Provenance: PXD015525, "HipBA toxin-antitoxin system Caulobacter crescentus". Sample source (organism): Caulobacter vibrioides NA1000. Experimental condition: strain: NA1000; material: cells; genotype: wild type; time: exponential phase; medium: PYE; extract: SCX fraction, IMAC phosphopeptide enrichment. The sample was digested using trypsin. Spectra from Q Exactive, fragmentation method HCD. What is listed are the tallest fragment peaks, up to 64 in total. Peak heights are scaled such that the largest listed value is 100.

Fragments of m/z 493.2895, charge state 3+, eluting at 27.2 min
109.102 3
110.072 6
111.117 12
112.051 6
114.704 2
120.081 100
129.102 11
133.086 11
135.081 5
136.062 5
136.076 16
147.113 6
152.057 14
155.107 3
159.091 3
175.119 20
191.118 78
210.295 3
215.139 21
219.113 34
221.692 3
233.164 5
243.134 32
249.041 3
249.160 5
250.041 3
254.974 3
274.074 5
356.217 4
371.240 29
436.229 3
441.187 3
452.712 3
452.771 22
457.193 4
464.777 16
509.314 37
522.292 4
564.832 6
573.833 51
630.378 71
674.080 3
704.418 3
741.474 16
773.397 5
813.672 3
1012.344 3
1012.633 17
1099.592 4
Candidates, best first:
  AFLEIYPTLVRR [99%]
Chemical formula: C70H112N18O17
Calculated monoisotopic mass: 1476.8453 Da
Mass error: +0.9 ppm
Intensity explained: 74%
Source protein: Oxygen-dependent coproporphyrinogen-III oxidase (hemF, B8GZX1)
Protein positions: 223-234
Organism: Caulobacter vibrioides
Precursor neutral mass: 1476.847 Da
Fragment ions: 120.081 imm F | 136.076 imm Y | 175.119 y1 | 191.118 a2 | 215.139 int TL | 219.113 b2 | 243.134 int LE | 356.217 int LEI | 371.240 y6^2 | 452.771 y7^2 | 509.314 y8^2 | 564.832 y9-18^2 | 573.833 y9^2 | 630.378 y10^2 | 741.474 y6